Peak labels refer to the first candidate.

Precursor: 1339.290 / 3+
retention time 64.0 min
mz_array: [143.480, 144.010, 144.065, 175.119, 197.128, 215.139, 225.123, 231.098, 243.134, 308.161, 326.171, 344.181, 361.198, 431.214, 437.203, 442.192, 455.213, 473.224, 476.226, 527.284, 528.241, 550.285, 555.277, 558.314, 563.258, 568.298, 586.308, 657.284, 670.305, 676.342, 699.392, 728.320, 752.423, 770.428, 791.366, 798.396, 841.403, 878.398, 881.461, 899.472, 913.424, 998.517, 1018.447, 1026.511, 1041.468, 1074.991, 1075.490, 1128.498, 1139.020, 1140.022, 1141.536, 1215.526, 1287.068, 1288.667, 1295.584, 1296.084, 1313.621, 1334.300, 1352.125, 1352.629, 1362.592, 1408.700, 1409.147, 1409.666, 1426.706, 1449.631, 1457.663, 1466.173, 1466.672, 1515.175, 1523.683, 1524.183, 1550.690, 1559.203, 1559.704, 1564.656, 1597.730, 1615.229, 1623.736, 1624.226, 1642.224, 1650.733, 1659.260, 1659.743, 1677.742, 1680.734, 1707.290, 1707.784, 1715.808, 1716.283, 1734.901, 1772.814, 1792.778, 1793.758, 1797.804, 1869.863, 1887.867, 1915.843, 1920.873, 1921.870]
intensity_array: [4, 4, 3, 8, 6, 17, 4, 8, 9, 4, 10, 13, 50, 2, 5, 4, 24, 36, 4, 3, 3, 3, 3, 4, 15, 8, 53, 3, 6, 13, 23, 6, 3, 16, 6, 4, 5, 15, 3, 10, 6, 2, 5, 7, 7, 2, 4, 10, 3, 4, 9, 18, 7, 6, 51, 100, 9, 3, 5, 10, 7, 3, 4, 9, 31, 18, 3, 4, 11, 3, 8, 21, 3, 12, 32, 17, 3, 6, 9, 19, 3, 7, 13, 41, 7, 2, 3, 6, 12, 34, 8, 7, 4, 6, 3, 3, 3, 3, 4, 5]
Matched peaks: y22++ iso1 1296.08; b5 586.31; y22++ 1295.58; y2 361.20; y14-H2O 1659.74; b4 473.22; y27++ iso1 1559.70; b13 1426.71; b4-H2O 455.21; b6 699.39; y26++ iso1 1524.18; y12 1449.63; y10 1215.53; a2 215.14; y13 1564.66; b7 770.43; y4 563.26; y7 878.40; y5 676.34; b3 344.18; y27++ 1559.20; y25++ iso1 1466.67; y9 1128.50; y23++ iso1 1352.63; b8 899.47; b3-H2O 326.17; b12 1313.62; b2 243.13; int TE 231.10; y1 175.12; y26++ 1523.68; b5-H2O 568.30; y8 1041.47; y29-NH3++ 1650.73; y14 1677.74; y11 1362.59; y22-NH3++ 1287.07; int PSEQID 670.31; y6 791.37; y16 iso1 1921.87; y23++ 1352.13; y17++ 1018.45; y15 1792.78; b2-H2O 225.12; y16 1920.87; a5 558.31; y25++ 1466.17; int PSEQ 442.19; y24++ 1409.15; y3 476.23; y18++ iso1 1075.49; y19++ 1139.02; b13-H2O 1408.70; y27-NH3++ 1550.69; y26-NH3++ 1515.18; y25-NH3++ 1457.66; b7-H2O 752.42; int PSEQI 555.28; b8-H2O 881.46; y18++ 1074.99
Possible peptides:
  [Acetyl]-SITEIIAEADNNIPSEQIDKDIDSFSSYSDISDWR (probable)
Modifications: acetylation on the N-terminus
Theoretical neutral mass: 4014.8494 Da
Matched intensity: 78%
Cleavages seen: 31 of 34
Measured neutral mass: 4014.848 Da
Residues the ladder does not order: S1-I2, P14-E16

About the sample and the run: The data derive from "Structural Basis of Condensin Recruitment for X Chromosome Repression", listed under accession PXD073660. The biological source of the sample is Caenorhabditis elegans. Cleavage enzyme: trypsin. Measurements were performed with Orbitrap Ascend as the instrument.